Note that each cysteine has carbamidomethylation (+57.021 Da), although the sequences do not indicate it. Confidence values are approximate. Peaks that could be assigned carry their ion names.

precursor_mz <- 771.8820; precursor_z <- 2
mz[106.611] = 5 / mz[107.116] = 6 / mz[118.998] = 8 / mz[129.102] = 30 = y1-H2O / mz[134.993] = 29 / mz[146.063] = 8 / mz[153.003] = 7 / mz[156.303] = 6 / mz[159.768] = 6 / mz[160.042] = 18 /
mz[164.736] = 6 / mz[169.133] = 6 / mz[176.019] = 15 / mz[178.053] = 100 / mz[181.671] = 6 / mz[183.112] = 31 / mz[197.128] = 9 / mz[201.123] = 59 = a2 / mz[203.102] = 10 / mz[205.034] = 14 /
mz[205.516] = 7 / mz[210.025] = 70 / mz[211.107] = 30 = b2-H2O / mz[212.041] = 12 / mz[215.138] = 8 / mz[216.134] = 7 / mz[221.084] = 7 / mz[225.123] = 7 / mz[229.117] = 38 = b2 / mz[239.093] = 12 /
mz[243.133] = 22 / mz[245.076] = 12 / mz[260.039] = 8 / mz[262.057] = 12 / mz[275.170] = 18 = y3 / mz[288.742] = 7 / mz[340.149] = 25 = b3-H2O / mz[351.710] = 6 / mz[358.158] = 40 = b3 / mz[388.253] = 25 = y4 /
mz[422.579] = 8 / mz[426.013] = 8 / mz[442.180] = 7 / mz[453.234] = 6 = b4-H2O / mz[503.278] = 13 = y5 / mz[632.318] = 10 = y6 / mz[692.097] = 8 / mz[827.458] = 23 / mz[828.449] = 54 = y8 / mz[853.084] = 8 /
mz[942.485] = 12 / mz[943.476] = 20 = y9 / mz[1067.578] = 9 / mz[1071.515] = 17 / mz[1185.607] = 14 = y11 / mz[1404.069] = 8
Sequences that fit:
  EVELEDPVEN(deam)IGAK | 99%
Molecular formula: C66H107N15O27; Calculated mass: 1541.7461 Da; Mass error: +2.2 ppm; Residues whose order the peaks leave open: E1-V2, L4-E5, P7-V8, G12-K14

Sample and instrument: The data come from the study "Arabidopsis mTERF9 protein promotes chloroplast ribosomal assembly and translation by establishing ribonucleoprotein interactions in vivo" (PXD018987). Sample: Arabidopsis thaliana. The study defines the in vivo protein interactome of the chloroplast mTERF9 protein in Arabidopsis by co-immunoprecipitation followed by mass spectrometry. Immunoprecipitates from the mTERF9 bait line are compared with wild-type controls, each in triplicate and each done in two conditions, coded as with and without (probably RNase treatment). The proteins were cleaved with trypsin. Acquisition instrument: Q Exactive.